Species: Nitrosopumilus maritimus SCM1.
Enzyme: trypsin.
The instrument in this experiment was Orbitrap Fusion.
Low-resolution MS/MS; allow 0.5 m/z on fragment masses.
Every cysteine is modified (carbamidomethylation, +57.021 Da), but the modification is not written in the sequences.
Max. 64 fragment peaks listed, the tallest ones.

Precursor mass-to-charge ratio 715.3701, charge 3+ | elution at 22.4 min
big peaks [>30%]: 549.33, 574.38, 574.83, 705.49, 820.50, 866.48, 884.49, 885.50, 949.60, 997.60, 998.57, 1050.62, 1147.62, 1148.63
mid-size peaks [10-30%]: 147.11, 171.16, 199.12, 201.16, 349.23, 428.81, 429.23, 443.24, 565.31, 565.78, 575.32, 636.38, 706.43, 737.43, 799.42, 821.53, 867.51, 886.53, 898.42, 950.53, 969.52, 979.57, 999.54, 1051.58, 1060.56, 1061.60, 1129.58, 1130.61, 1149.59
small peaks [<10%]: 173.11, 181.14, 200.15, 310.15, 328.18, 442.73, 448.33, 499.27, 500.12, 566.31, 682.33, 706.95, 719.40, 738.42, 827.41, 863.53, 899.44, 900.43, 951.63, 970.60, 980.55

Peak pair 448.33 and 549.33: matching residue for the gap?
Observed 101.00, residue mass 101.05, matched to threonine (T).

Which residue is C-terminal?
Lysine, K.

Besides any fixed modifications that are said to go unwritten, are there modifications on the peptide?
The answer is no.

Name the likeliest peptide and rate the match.
VAQAEHTFIPTEDGVTVTTK - high, 99%

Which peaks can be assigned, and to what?
y1	147.11
b2	171.16
y3	349.23
b8^2	442.73
y4	448.33
b5	499.27
y5	549.33
y11-H2O^2	565.31
y11^2	574.38
b6	636.38
y19^3	682.33
y7	705.49
b7-H2O	719.40
b7	737.43
b7 isotope	738.42
y8	820.50
y8 isotope	821.53
b8-H2O	866.48
b8-H2O isotope	867.51
b8	884.49
b8 isotope	885.50
b17^2	898.42
y9	949.60
y9 isotope	950.53
a9	969.52
b9-H2O	979.57
b9	997.60
b9 isotope	998.57
y10	1050.62
y10 isotope	1051.58
y11-H2O	1129.58
y11-H2O isotope	1130.61
y11	1147.62
y11 isotope	1148.63

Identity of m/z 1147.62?
It is y11 at m/z 1147.62: the last 11 residues (PTEDGVTVTTK), charge 1+.